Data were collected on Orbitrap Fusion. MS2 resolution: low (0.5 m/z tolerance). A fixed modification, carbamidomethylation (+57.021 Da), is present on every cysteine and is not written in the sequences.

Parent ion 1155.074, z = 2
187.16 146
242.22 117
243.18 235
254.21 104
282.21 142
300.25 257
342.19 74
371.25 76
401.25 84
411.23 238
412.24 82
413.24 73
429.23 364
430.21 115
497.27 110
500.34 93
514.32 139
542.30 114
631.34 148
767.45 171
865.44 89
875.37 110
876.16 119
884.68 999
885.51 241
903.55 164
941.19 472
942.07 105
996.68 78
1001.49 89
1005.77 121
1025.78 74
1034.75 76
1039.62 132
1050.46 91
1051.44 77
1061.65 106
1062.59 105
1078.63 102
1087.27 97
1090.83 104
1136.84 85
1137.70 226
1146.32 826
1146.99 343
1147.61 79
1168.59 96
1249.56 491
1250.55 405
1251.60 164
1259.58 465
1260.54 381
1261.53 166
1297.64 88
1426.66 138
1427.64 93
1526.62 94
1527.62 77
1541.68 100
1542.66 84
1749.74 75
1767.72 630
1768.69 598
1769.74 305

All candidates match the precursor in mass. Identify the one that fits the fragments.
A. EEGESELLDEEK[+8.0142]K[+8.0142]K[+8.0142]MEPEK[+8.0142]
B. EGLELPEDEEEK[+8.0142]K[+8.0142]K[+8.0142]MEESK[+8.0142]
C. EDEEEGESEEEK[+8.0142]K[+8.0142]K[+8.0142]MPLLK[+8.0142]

The answer is EGLELPEDEEEK[+8.0142]K[+8.0142]K[+8.0142]MEESK[+8.0142], option B. Per candidate, the matched b and y ions number 3 for A, 22 for B and 4 for C.

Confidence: very strong
Assigned peaks:
187.16,b2
242.22,y2
282.21,b3-H2O
300.25,b3
371.25,y3
401.25,a4
411.23,b4-H2O
412.24,b4-H2O+i
429.23,b4
430.21,b4+i
500.34,y4
514.32,a5
542.30,b5
631.34,y5
767.45,y6
865.44,b8-H2O
884.68,y14(2+)
903.55,y7
941.19,y15(2+)
996.68,y16-H2O(2+)
1005.77,y16(2+)
1025.78,b17-H2O(2+)
1034.75,b17(2+)
1039.62,y8
1090.83,y18(2+)
1146.32,prec-H2O(2+)
1146.99,prec-NH3(2+)
1168.59,y9
1297.64,y10
1426.66,y11
1427.64,y11+i
1541.68,y12
1542.66,y12+i
1767.72,y14
1768.69,y14+i